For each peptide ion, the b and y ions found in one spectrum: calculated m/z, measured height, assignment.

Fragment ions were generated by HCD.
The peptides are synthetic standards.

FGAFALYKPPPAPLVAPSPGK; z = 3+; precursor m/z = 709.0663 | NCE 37
147.113;1000 <y1>,
204.134;1200 <y2>,
205.097;10000 <b2>,
243.140;200 <y5++>,
276.134;7998 <b3>,
301.187;10000 <y3>,
388.219;1300 <y4>,
423.203;500 <b4>,
433.261;1100 <y9++>,
485.272;6099 <y5>,
494.240;800 <b5>,
517.306;400 <y11++>,
556.309;3601 <y6>,
565.832;3899 <y12++>,
595.324;200 <b11++>,
607.324;500 <b6>,
614.358;2500 <y13++>,
655.377;2700 <y7>,
678.406;200 <y14++>,
768.461;1200 <y8>,
770.387;200 <b7>,
865.514;3101 <y9>,
936.551;500 <y10>,
995.535;200 <b9>,
1033.604;1700 <y11>,
1130.657;1700 <y12>,
1227.710;3000 <y13>,
1260.678;200 <b12>,
1355.805;100 <y14>

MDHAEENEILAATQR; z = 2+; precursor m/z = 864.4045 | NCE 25
175.119;500 <y1>,
303.178;500 <y2>,
384.134;3201 <b3>,
404.225;1700 <y3>,
455.171;2300 <b4>,
475.262;1801 <y4>,
546.299;2400 <y5>,
584.213;2000 <b5>,
659.383;2400 <y6>,
713.256;1801 <b6>,
741.371;10000 <y13++>,
772.468;1600 <y7>,
798.884;1300 <y14++>,
827.299;800 <b7>,
901.510;1000 <y8>,
956.341;1899 <b8>,
1015.553;2300 <y9>,
1069.426;2000 <b9>,
1144.596;2800 <y10>,
1182.510;1400 <b10>,
1253.547;1500 <b11>,
1273.638;4299 <y11>,
1324.584;1000 <b12>,
1344.675;3601 <y12>

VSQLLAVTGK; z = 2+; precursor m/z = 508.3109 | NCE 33
147.113;700 <y1>,
187.108;2900 <b2>,
204.134;2300 <y2>,
294.689;500 <y6++>,
305.182;6899 <y3>,
315.166;2100 <b3>,
404.250;3701 <y4>,
415.261;400 <y8++>,
428.250;1100 <b4>,
458.777;400 <y9++>,
475.287;7402 <y5>,
541.334;200 <b5>,
588.372;10000 <y6>,
612.372;500 <b6>,
701.456;9600 <y7>,
812.488;2400 <b8>,
829.514;3601 <y8>,
916.546;6001 <y9>

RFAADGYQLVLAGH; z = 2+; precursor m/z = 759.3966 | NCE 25
156.077;10000 <y1>,
213.098;7998 <y2>,
284.135;5601 <y3>,
397.219;4900 <y4>,
446.251;800 <b4>,
455.214;800 <b8++>,
496.288;1300 <y5>,
511.756;2100 <b9++>,
561.278;9600 <b5>,
609.372;400 <y6>,
617.833;1200 <b11++>,
653.351;800 <b12++>,
681.862;300 <b13++>,
781.363;400 <b7>,
909.421;1300 <b8>,
957.515;3201 <y9>,
1022.505;2100 <b9>,
1121.574;4299 <b10>,
1234.658;3201 <b11>,
1305.695;4199 <b12>,
1362.716;5898 <b13>

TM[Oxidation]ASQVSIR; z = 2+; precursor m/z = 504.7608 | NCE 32
175.119;800 <y1>,
249.090;3101 <b2>,
288.203;200 <y2>,
320.127;900 <b3>,
375.235;1500 <y3>,
407.159;200 <b4>,
454.237;400 <y8++>,
474.303;1200 <y4>,
602.362;1300 <y5>,
689.394;3799 <y6>,
760.431;10000 <y7>,
907.467;300 <y8>